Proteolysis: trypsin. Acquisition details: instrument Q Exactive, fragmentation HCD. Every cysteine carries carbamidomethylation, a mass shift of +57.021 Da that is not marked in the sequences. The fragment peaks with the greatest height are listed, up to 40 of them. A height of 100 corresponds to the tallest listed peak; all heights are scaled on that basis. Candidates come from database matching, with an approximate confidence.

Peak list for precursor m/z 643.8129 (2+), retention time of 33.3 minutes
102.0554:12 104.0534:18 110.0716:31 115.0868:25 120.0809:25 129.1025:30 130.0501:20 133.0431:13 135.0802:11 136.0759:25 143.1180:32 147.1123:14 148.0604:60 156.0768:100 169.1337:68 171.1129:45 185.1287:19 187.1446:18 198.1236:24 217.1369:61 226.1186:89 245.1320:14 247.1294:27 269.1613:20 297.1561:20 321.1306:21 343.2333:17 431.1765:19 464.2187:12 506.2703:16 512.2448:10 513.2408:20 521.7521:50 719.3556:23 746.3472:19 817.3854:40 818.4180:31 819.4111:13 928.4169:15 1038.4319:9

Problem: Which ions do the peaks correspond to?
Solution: 104.0534 (immonium M), 110.0716 (immonium H), 120.0809 (immonium F), 156.0768 (y1+), 217.1369 (a2+), 245.1320 (b2+), 269.1613 (y2+), 297.1561 (int PQA), 464.2187 (y8-H2O++), 512.2448 (y4+), 513.2408 (y9-NH3++), 521.7521 (y9++), 746.3472 (y6+), 817.3854 (y7+), 928.4169 (y8-NH3+)

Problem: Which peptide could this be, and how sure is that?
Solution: IMPQASFDQLH
Certainty: very strong, 99%
Lower-ranked matches: n/a

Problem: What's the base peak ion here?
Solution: m/z 156.0768 is identified as y1+, representing the last residue (H), charge 1+.

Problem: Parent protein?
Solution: Albumin 1 (alb1, P21848), residues 436 to 446; number of other genes with the same peptide: 1.

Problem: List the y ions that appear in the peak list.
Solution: y1, y2, y4, y6, y7 and y9.